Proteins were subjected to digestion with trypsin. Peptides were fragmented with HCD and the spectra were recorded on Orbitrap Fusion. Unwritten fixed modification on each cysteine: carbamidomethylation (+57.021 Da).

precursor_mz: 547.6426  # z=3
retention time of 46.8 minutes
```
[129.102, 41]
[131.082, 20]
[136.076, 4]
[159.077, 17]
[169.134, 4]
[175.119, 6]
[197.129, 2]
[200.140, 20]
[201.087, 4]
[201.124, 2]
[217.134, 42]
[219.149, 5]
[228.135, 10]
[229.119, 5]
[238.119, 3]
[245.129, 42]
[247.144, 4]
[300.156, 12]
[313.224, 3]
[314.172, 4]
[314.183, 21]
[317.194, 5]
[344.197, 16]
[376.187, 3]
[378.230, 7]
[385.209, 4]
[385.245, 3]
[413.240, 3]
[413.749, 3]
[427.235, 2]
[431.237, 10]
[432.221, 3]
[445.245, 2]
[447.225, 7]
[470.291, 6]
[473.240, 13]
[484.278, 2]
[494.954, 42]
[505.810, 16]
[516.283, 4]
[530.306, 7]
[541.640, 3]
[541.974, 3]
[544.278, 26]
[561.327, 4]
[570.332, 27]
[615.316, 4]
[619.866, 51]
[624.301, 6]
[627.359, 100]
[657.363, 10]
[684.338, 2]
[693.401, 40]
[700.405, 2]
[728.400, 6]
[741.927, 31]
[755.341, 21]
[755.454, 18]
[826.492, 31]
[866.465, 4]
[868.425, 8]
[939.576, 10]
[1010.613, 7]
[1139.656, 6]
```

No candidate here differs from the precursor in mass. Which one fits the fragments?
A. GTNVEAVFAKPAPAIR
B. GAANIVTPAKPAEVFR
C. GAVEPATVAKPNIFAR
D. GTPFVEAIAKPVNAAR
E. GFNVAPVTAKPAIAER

D, GTPFVEAIAKPVNAAR.

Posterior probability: 0.99
Peak assignments:
175.119,y1+ +R
317.194,y3+ +AA
431.237,y4+ +N
530.306,y5+ +V
627.359,y6+ +P
314.183,y6++
755.454,y7+ +K
378.230,y7++
826.492,y8+ +A
413.749,y8++
939.576,y9+ +I
470.291,y9++
1010.613,y10+ +A
505.810,y10++
1139.656,y11+ +E
570.332,y11++
619.866,y12++ +V
693.401,y13++ +F
741.927,y14++ +P
494.954,y14+++
159.077,b2+ +GT
561.327,y11-H2O++
238.119,b3-H2O+
684.338,b7-H2O+
131.082,a2+
228.135,a3+
541.640,precursor-H2O+++
541.974,precursor-NH3+++
169.134,int(PV-CO)
197.129,int(PV)
200.140,int(AK)
201.087,int(EA)
201.124,int(VE-CO)
217.134,int(PF-CO)
219.149,int(FV-CO)
229.119,int(VE)
245.129,int(PF)
247.144,int(FV)
300.156,int(VEA)
313.224,int(IAK)
314.172,int(EAI)
344.197,int(PFV)
376.187,int(FVE)
385.209,int(EAIA)
413.240,int(VEAI)
445.245,int(TPFV)
447.225,int(FVEA)
473.240,int(PFVE)
544.278,int(PFVEA)
657.363,int(PFVEAI)